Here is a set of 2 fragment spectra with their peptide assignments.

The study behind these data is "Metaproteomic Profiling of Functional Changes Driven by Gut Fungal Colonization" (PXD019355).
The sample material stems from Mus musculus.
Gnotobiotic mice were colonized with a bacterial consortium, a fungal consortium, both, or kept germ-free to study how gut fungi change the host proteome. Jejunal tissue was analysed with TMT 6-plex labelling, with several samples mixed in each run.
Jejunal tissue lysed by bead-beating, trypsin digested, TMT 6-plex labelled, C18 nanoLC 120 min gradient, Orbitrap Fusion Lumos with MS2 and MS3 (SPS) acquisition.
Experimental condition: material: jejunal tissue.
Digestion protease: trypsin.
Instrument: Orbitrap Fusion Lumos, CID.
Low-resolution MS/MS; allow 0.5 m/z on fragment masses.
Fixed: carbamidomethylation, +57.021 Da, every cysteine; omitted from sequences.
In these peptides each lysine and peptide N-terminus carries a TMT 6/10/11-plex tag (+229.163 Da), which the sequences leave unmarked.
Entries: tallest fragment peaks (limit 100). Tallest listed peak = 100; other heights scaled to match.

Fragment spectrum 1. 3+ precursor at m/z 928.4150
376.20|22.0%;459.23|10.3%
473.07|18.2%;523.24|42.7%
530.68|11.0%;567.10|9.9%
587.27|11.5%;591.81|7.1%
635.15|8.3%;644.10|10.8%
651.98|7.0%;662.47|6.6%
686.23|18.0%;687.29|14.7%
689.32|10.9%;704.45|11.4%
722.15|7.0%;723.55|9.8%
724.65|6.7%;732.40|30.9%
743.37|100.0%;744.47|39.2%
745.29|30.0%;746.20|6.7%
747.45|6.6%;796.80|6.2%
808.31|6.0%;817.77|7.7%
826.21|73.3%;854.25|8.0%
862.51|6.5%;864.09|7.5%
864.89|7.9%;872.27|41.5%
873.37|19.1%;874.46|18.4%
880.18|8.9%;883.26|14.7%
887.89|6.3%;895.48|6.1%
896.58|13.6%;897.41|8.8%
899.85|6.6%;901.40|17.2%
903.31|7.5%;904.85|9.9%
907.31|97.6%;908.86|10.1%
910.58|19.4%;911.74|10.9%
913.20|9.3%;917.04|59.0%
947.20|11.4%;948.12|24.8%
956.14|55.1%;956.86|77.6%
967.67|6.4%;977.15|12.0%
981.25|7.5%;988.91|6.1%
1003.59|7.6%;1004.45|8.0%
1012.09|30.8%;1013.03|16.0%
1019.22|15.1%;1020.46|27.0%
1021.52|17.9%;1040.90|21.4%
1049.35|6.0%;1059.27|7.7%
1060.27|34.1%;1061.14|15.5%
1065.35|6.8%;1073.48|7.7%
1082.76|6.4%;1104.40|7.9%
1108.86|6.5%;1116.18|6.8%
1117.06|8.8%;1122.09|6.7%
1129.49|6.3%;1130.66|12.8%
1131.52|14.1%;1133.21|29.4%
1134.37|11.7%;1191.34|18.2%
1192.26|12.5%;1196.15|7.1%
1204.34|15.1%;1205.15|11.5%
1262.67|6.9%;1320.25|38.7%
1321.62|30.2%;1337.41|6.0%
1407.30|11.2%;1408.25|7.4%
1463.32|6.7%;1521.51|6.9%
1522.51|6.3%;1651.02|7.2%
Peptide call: DQNGTWEMESNENFEGYM(ox)K (prob. 0.99)
Formula: C113[13C]8H177N27[15N]2O42S2
Mass error: -0.9 ppm
Backbone bonds with an ion: 15 of 18
Protein: Retinol-binding protein 2 (Rbp2, Q08652)
Order not fixed by the main ion series: D1-Q2, T5-E7
Explained peaks: 376.20 y1, 523.24 y2, 686.23 y3, 743.37 y4, 872.27 y5, 1019.22 y6, 1133.21 y7, 567.10 y7^2+, 1463.32 y10, 732.40 y10^2+, 796.80 y11^2+, 862.51 y12^2+, 473.07 b2, 587.27 b3, 644.10 b4, 1060.27 b7, 1191.34 b8, 1320.25 b9, 1407.30 b10, 704.45 b10^2+, 1521.51 b11, 826.21 b12^2+, 883.26 b13^2+, 956.86 b14^2+, 1049.35 b16^2+, 1130.66 b17^2+, 1204.34 b18^2+, 854.25 y5-H2O, 913.20 b6-H2O, 947.20 b14-H2O^2+, 1012.09 b15-H2O^2+, 903.31 a6, 744.47 y4 M+1, 873.37 y5 M+1, 1061.14 b7 M+1, 1134.37 y7 M+1, 1192.26 b8 M+1, 1408.25 b10 M+1, 1522.51 b11 M+1

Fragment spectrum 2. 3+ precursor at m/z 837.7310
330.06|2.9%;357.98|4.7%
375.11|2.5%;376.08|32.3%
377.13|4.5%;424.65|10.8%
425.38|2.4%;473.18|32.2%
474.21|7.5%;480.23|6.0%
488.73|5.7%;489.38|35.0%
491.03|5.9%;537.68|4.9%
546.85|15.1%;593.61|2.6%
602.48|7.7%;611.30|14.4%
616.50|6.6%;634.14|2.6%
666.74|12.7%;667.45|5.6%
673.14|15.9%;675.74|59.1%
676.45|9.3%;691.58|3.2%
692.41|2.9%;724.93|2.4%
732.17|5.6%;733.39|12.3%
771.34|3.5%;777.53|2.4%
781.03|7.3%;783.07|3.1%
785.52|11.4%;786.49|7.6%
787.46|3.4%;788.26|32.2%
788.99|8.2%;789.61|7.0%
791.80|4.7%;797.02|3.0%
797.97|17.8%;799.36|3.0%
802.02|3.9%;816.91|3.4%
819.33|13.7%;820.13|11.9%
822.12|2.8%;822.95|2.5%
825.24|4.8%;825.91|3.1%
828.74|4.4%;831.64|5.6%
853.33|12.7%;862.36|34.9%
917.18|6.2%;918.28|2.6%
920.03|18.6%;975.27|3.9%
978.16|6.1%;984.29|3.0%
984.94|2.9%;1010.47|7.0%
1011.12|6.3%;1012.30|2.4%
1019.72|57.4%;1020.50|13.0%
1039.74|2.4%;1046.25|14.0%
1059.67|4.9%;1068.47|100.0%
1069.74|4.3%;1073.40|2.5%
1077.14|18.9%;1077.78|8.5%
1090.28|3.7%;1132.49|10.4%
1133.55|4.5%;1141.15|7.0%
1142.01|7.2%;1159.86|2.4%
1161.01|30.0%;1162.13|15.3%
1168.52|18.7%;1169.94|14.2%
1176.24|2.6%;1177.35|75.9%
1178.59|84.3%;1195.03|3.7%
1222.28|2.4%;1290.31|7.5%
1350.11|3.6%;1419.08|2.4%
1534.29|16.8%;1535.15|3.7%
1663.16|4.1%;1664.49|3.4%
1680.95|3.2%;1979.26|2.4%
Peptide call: QDAEDEEDEEDEKDK (prob. 0.99)
Formula: C94[13C]12H166N21[15N]3O45
Mass error: -1.6 ppm
Backbone bonds with an ion: 14 of 14
Protein: Nuclear migration protein nudC (Nudc, O35685)
Order not fixed by the main ion series: none
Explained peaks: 376.08 y1, 491.03 y2, 424.65 y3^2+, 546.85 y5^2+, 611.30 y6^2+, 675.74 y7^2+, 733.39 y8^2+, 797.97 y9^2+, 862.36 y10^2+, 920.03 y11^2+, 984.29 y12^2+, 1019.72 y13^2+, 1077.14 y14^2+, 357.98 b1, 473.18 b2, 673.14 b4, 788.26 b5, 917.18 b6, 1046.25 b7, 1290.31 b9, 1534.29 b11, 1068.47 b14^2+, 666.74 y7-H2O^2+, 788.99 y9-H2O^2+, 853.33 y10-H2O^2+, 330.06 a1, 489.38 y8^3+ or y4^2+, 377.13 y1 M+1, 474.21 b2 M+1, 918.28 b6 M+1, 1535.15 b11 M+1